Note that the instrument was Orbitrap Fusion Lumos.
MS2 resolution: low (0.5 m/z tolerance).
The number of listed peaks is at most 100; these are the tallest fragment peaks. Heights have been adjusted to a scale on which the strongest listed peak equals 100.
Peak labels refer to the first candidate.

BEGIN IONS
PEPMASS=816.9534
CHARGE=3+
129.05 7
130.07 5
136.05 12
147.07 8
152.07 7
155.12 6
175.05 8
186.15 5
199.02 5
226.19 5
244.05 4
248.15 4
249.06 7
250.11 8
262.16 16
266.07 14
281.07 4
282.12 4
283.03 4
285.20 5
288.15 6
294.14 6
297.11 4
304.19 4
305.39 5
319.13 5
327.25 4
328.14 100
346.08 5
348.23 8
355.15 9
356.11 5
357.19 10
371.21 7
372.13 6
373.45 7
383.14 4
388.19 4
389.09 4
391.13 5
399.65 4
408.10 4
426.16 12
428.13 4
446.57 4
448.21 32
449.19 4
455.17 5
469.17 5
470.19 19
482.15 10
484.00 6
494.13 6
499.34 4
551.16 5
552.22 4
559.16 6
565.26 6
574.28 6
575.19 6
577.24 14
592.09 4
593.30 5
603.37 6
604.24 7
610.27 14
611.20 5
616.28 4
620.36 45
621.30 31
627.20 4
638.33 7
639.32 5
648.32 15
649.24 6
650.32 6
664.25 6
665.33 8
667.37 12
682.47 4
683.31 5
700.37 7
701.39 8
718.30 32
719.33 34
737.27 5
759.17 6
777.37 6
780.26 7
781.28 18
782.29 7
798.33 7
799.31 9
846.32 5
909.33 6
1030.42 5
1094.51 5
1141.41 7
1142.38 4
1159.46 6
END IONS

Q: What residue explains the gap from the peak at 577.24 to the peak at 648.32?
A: The separation is 71.08, consistent with alanine (A) at residue mass 71.04.

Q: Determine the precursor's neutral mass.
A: From (m/z − 1.00728) × 3 we get 2447.838 Da.

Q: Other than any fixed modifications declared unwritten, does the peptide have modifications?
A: Yes, the peptide carries phosphorylation on S12 and phosphorylation on S14.

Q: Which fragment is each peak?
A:
- 129.05: y(1)-H2O
- 147.07: y(1)
- 248.15: b(2)-H2O
- 249.06: b(2)-NH3
- 262.16: y(2)
- 266.07: b(2)
- 448.21: y(4)
- 449.19: y(4) M+1
- 482.15: b(4)
- 577.24: y(5)
- 610.27: b(5)
- 611.20: b(5) M+1
- 648.32: y(6)
- 667.37: b(6)
- 777.37: y(7)
- 781.28: b(7)
- 782.29: b(7) M+1
- 846.32: y(8)-H3PO4
- 909.33: b(8)

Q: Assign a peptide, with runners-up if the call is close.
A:
  HQSEQGNQGQES[Phospho]DS[Phospho]EAEGEDK | firm, 99%

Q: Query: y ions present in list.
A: y1, y2, y4, y5, y6 and y7.